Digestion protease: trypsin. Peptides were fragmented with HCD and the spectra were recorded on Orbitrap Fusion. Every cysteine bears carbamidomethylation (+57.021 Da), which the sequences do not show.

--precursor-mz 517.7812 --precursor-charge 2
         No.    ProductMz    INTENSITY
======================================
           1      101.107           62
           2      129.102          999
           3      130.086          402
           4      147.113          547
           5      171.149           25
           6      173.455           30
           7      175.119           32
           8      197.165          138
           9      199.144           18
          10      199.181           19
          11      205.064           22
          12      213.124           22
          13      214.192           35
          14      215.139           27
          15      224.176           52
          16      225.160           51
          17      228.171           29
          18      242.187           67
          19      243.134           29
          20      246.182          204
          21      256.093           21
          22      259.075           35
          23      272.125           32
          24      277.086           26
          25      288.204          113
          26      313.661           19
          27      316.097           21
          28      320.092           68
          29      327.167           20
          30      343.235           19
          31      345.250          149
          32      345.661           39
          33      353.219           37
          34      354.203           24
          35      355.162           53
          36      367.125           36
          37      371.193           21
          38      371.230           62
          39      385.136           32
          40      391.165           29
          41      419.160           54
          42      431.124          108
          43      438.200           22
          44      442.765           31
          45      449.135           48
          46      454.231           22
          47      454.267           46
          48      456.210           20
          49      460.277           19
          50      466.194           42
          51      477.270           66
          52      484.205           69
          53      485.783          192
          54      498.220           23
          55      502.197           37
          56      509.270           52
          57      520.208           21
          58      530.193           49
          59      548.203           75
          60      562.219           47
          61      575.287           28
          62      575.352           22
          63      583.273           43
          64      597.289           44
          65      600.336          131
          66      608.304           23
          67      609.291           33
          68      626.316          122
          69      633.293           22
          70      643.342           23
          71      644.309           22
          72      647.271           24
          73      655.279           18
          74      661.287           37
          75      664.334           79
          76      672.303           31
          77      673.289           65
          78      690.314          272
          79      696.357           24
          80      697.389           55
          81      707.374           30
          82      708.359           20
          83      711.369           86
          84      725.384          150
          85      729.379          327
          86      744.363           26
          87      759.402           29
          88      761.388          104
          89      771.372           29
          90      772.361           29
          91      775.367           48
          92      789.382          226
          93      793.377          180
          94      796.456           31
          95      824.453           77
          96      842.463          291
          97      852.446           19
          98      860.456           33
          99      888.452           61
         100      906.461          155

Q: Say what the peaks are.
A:
147.113: y1+
246.182: y2+
345.250: y3+
460.277: y4+
664.334: y6+
793.377: y7+
906.461: y8+
242.187: b2+
371.230: b3+
575.287: b5+
690.314: b6+
345.661: b6++
789.382: b7+
888.452: b8+
129.102: y1-H2O+
130.086: y1-NH3+
228.171: y2-H2O+
600.336: y6-CH4SO+
729.379: y7-CH4SO+
775.367: y7-H2O+
842.463: y8-CH4SO+
224.176: b2-H2O+
225.160: b2-NH3+
353.219: b3-H2O+
354.203: b3-NH3+
454.267: b4-CH4SO+
626.316: b6-CH4SO+
672.303: b6-H2O+
673.289: b6-NH3+
725.384: b7-CH4SO+
771.372: b7-H2O+
772.361: b7-NH3+
824.453: b8-CH4SO+
101.107: a1+
214.192: a2+
343.235: a3+
761.388: a7+
860.456: a8+
485.783: prec-CH4SO++
509.270: prec-NH3++
272.125: internal GDV
320.092: internal M[+15.9949]GD
371.193: internal GDVV
419.160: internal M[+15.9949]GDV
449.135: internal EM[+15.9949]GD

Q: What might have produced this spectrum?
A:
1. KLEM[+15.9949]GDVVK (confidence 0.99)